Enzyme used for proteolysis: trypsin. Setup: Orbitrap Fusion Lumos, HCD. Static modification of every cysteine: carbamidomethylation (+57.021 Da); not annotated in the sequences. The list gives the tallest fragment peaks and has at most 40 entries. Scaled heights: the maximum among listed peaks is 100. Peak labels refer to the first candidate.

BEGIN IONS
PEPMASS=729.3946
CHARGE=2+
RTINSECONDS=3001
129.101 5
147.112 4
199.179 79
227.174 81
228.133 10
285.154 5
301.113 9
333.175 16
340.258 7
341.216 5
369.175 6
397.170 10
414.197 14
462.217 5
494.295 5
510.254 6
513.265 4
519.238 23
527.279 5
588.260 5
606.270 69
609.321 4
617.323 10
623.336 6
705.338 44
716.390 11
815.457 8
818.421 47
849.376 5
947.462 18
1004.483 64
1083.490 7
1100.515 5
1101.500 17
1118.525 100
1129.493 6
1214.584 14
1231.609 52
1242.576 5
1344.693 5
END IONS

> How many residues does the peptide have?
Length: 14 residues.

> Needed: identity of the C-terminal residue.
The residue is lysine (K).

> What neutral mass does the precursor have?
M = (m/z − 1.00728) × 2 = 1456.775 Da.

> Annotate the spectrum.
129.10: y_1-H2O, 147.11: y_1, 199.18: a_2, 227.17: b_2, 228.13: internal IN, 285.15: internal ING, 301.11: internal NGE, 333.18: y_3, 340.26: b_3, 341.22: internal LIN, 414.20: internal INGE, 462.22: y_4, 494.30: b_5-NH3, 519.24: y_5, 588.26: y_6-H2O, 606.27: y_6, 623.34: b_6-NH3, 705.34: y_7, 818.42: y_8, 947.46: y_9, 1004.48: y_10, 1100.52: y_11-H2O, 1101.50: y_11-NH3, 1118.53: y_11, 1214.58: y_12-NH3, 1231.61: y_12, 1344.69: y_13

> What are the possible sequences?
* LLINGELVSGEGEK (prob. 0.99)

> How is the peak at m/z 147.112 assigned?
The peak at m/z 147.112 is assigned to y_1, which represents the last residue (K), charge 1+.

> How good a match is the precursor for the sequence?
Since the calculated m/z is 729.3959, the error works out to -1.8 ppm.

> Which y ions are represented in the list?
y1, y3, y4, y5, y6, y7, y8, y9, y10, y11, y12 and y13.